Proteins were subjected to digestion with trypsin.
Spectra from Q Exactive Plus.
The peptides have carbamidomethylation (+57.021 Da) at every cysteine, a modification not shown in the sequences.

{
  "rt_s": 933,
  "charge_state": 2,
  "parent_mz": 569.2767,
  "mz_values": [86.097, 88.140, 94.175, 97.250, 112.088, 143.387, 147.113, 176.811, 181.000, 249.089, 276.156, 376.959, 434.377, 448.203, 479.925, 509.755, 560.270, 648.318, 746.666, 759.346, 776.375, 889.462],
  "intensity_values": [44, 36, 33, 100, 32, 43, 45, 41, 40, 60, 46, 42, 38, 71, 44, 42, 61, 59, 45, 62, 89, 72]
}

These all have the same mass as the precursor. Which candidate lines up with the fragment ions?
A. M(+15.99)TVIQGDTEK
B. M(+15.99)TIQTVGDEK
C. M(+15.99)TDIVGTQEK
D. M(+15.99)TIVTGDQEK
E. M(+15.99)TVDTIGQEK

(B)
b and y ions matched to peaks: 4 for A, 7 for B, 4 for C, 5 for D and 4 for E.

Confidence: 99%
Matched peaks:
mz,ion
147.113,y1
276.156,y2
448.203,y4
648.318,y6
776.375,y7
889.462,y8
249.089,b2
759.346,y7-NH3
560.270,prec-H2O 2+
86.097,imm L/I